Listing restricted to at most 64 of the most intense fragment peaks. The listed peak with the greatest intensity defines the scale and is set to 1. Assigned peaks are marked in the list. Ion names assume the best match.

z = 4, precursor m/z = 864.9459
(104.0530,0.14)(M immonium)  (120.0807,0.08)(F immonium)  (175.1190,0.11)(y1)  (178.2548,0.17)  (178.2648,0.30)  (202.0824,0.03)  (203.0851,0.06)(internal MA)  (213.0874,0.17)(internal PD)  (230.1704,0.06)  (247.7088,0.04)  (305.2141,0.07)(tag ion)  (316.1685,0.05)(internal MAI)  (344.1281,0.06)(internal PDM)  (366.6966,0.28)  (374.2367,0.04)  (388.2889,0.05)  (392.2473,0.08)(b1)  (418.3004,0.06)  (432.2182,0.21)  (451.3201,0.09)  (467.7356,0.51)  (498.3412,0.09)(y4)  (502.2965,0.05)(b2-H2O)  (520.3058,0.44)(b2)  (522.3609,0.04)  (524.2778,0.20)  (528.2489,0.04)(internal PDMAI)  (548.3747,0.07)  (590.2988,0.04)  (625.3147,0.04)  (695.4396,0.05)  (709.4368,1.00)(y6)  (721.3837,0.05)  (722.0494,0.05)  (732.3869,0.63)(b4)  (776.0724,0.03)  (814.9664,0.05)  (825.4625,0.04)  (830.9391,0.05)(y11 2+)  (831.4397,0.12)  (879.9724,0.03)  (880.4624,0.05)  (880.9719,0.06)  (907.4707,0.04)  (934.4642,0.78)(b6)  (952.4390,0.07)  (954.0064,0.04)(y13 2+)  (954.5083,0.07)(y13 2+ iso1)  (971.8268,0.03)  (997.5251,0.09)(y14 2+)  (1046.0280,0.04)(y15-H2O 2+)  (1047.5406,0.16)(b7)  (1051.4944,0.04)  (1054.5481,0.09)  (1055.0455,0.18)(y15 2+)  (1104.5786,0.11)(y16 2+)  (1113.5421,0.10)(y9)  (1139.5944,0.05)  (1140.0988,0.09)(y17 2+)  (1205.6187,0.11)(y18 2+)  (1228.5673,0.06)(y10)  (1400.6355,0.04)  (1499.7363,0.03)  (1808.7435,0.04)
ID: (+304.21)-SQPDMAIMAVN(+0.98)SFVK(+304.21)DC(+57.02)EDPNPLIR
Confidence: 70%
Runners-up: (+304.21)-SQPDMAIMAVNSFVK(+304.21)DC(+57.02)EDPNPLIR via the M+1 peak (prob. 25%)
Species: Mus musculus; Neutral mass: 3455.754 Da

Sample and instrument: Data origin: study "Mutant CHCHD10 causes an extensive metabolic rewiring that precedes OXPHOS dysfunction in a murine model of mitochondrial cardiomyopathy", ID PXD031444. Sample: Mus musculus. Conditions of this sample: material: heart. Digestion: trypsin. Peptides were fragmented with HCD and the spectra were recorded on Orbitrap Fusion Lumos.